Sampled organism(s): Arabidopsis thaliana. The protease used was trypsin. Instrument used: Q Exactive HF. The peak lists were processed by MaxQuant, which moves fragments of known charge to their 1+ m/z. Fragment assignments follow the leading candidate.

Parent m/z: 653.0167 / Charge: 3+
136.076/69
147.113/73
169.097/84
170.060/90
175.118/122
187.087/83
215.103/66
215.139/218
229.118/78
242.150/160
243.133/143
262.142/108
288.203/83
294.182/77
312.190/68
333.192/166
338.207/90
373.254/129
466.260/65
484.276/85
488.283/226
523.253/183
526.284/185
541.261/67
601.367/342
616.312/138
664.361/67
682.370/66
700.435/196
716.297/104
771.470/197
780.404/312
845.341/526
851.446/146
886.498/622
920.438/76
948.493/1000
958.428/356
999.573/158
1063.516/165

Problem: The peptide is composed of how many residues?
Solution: It has 17 residues.

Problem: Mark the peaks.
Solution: 147.113 = y(1); 215.139 = a(2); 243.133 = b(2); 294.182 = PTI-H2O internal; 312.190 = PTI internal; 333.192 = y(2); 338.207 = b(3)-H2O; 466.260 = b(4)-H2O; 484.276 = b(4); 523.253 = y(9)-H2O 2+; 526.284 = PTIVD internal; 616.312 = PASFNV internal; 664.361 = b(6)-H2O; 682.370 = b(6); 780.404 = y(6); 851.446 = y(7); 948.493 = y(8); 1063.516 = y(9)

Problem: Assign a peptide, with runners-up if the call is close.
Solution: EIIQPTIVDPASFNVWK 99%